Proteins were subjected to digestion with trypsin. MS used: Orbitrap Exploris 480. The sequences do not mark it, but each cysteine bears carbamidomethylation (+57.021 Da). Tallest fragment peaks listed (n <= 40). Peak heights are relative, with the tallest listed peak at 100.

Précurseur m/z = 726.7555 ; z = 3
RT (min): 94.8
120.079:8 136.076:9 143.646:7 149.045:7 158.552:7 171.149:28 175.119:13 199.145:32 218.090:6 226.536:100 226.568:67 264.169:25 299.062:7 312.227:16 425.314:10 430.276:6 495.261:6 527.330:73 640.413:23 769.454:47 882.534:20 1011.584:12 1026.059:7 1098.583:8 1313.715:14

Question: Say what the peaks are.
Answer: y1 at 175.119; y4 at 430.276; y5 at 527.330; y5 2+ at 264.169; y6 at 640.413; y7 at 769.454; y8 at 882.534; y9 at 1011.584; y13 at 1313.715; b2 at 199.145; b3 at 312.227; b4 at 425.314; a2 at 171.149

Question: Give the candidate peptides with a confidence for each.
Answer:
1) VVLLVNNLGGTSELELPGVVR (0.99)

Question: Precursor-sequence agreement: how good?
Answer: Against the calculated m/z of 726.7546, the error is +1.2 ppm.

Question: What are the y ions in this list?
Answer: y1, y4, y5, y6, y7, y8, y9 and y13.